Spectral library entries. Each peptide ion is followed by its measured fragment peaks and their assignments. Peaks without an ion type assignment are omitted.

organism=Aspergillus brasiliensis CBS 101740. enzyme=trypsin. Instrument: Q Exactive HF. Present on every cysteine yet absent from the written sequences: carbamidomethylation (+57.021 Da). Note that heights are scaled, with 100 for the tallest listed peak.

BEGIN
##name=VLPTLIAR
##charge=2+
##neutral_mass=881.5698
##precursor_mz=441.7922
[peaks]
70.066 / 81 immonium P
72.081 / 42 immonium V
86.097 / 57 immonium L/I
171.113 / 28 int. PT-CO
175.119 / 17 y1
181.096 / 12 int. PT-H2O
185.165 / 100 a2
199.107 / 24 int. PT
213.159 / 26 b2
229.130 / 6 y2-NH3
246.155 / 6 y2
294.180 / 8 int. LPT-H2O
312.191 / 10 int. LPT
335.715 / 95 y6++
342.213 / 4 y3-NH3
359.240 / 18 y3
425.274 / 5 int. LPTL
472.323 / 60 y4
573.371 / 75 y5
670.423 / 99 y6
END
Match confidence: 99%

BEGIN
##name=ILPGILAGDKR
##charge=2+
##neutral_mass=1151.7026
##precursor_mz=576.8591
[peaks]
86.097 / 48 immonium L/I
175.117 / 16 y1
199.179 / 43 a2
227.175 / 15 b2
268.165 / 23 int. LPG
303.214 / 64 y2
463.773 / 100 y9++
546.296 / 29 y5
659.380 / 18 y6
772.461 / 17 y7
829.481 / 22 y8
926.531 / 45 y9
END
Match confidence: 99%

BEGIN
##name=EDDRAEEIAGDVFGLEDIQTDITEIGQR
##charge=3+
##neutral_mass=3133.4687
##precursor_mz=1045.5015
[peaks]
343.173 / 21 y3-NH3
360.199 / 75 y3
473.280 / 44 y4
602.322 / 40 y5
703.371 / 60 y6
816.451 / 55 y7
845.322 / 22 b7
931.474 / 66 y8
940.393 / 20 b8-H2O
958.406 / 47 b8
1029.446 / 32 b9
1032.520 / 79 y9
1142.585 / 21 y10-H2O
1160.589 / 100 y10
1201.487 / 77 b11
1273.668 / 36 y11
1300.564 / 64 b12
1388.696 / 52 y12
1517.740 / 31 y13
END
Match confidence: 99%